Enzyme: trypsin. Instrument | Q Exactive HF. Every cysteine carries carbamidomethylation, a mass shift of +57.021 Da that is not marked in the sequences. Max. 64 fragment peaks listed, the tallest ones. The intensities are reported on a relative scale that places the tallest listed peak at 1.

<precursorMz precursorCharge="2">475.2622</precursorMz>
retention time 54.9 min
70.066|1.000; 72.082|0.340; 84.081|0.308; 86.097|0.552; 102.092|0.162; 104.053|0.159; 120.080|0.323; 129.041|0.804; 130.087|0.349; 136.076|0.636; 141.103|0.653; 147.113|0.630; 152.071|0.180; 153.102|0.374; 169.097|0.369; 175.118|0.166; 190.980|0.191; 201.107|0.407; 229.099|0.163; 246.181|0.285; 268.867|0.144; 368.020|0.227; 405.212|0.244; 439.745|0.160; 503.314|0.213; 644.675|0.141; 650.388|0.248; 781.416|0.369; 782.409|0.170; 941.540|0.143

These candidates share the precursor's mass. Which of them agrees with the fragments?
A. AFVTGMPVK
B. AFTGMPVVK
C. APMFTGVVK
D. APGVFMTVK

Which one? C, APMFTGVVK. Matches among the b and y ions: 3 for A, 3 for B, 7 for C and 5 for D.

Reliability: very strong
Identified fragments: imm P (70.066), imm V (72.082), imm K-NH3 (84.081), imm M (104.053), imm F (120.080), y1-NH3 (130.087), a2 (141.103), y1 (147.113), b2 (169.097), PM-CO internal (201.107), PM internal (229.099), y2 (246.181), FTGV internal (405.212), y8^2 (439.745), y5 (503.314), y6 (650.388), y7 (781.416)